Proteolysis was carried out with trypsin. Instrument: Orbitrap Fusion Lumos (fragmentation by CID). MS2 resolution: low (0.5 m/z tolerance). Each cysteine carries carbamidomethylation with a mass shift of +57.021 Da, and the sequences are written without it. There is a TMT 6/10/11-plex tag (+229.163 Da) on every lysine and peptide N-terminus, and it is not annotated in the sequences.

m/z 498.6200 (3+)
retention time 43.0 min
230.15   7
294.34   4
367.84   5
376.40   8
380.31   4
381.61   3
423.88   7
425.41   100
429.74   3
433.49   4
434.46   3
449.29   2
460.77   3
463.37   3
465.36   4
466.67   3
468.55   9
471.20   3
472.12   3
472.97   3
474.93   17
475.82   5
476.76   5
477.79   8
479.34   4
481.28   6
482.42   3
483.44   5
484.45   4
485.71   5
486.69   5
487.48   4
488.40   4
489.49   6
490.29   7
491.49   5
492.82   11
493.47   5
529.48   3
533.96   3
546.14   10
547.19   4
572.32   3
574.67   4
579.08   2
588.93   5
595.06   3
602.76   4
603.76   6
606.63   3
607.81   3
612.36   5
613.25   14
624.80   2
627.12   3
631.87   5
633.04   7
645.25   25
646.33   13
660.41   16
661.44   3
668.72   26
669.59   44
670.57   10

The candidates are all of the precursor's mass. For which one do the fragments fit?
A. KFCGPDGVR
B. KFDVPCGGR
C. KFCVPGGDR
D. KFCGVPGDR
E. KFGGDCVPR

Final answer: B, KFDVPCGGR.

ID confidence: 99%
Annotation: 449.29: y4, 546.14: y5 +P, 645.25: y6 +V, 425.41: b3^2 +KFD, 474.93: b4^2 +V, 660.41: b8^2, 492.82: prec-H2O^3, 547.19: y5+i, 646.33: y6+i